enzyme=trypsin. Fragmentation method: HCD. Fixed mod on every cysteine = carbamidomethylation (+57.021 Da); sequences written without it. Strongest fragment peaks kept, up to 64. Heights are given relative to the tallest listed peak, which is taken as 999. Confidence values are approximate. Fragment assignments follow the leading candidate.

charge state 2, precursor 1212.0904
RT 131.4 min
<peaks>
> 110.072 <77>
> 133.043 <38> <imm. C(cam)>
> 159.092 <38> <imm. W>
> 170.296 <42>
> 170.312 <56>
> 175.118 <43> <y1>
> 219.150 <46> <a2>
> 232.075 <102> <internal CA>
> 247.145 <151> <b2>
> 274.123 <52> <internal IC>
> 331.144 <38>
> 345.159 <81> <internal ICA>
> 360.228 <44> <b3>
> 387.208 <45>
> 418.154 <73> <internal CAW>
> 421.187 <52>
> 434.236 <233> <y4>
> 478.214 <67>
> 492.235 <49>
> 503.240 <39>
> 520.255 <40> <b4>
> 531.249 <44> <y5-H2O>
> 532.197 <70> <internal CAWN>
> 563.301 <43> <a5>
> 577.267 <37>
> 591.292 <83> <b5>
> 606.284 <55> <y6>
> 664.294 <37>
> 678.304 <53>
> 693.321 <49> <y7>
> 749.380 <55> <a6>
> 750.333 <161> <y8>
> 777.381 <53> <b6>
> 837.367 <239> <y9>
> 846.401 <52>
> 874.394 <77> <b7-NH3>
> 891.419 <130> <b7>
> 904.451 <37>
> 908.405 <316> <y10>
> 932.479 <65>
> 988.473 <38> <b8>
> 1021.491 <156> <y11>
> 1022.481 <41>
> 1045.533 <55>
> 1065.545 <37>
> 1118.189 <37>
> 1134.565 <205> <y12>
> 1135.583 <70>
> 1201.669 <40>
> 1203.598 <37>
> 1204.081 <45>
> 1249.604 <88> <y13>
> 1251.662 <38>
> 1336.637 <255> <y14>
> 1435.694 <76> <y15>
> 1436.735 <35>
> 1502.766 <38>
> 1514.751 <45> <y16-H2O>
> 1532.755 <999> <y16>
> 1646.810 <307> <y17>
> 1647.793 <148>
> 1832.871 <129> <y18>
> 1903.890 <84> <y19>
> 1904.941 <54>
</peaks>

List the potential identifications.
VFICAWNPVSDLLASGSGDSTAR
Reliability: almost certain
Not ruled out: none found